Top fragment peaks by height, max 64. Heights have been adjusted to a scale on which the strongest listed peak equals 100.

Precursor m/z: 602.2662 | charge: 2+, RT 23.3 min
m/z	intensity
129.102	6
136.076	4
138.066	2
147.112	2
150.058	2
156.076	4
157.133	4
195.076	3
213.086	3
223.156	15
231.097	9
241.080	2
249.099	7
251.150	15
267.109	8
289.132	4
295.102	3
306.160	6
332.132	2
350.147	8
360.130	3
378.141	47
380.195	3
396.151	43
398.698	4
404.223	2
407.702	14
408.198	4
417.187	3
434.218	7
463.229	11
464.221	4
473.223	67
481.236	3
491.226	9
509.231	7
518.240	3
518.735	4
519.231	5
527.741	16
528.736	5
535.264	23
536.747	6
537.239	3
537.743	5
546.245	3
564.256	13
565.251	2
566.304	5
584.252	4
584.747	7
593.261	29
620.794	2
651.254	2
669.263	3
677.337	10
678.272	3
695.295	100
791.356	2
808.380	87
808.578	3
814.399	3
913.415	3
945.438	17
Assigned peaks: 150.058 = y1, 306.160 = y2, 434.218 = y3, 535.264 = y4, 695.295 = y5, 808.380 = y6, 945.438 = y7, 473.223 = y7 2+, 537.743 = y8 2+, 396.151 = b3, 509.231 = b4, 669.263 = b5, 527.741 = b8 2+, 289.132 = y2-NH3, 417.187 = y3-NH3, 518.240 = y4-NH3, 678.272 = y5-NH3, 791.356 = y6-NH3, 464.221 = y7-H2O 2+, 528.736 = y8-H2O 2+, 241.080 = b2-H2O, 378.141 = b3-H2O, 491.226 = b4-H2O, 651.254 = b5-H2O, 518.735 = b8-H2O 2+, 519.231 = b8-NH3 2+, 231.097 = a2, 593.261 = p-H2O 2+, 223.156 = internal HL-CO, 249.099 = internal EH-H2O, 251.150 = internal HL, 267.109 = internal EH, 380.195 = internal EHL, 546.245 = internal C(+57.02)TQR
First choice: EEHLC(+57.02)TQRM
Confidence in the match: high
Modified residues: carbamidomethylation on C5; Chemical formula: C47H78N16O17S2; Calculated mass: 1202.5172 Da; Share of listed intensity explained: 80%; Bonds covered: 8 of 8; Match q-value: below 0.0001; Protein match: Isoform 2 of Tropomyosin alpha-3 chain (TPM3, P06753-2); Protein's organism: Homo sapiens; Specificity: one end was not made by the enzyme

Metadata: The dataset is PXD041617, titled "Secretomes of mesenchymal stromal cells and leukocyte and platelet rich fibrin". The origin of the sample is Homo sapiens. Recorded for this sample: material: L-PRF conditioned medium; extract: conditioned medium, 3 kDa ultrafiltration. The digestion used trypsin. The instrument in this experiment was LTQ Orbitrap Elite; ions were fragmented by HCD.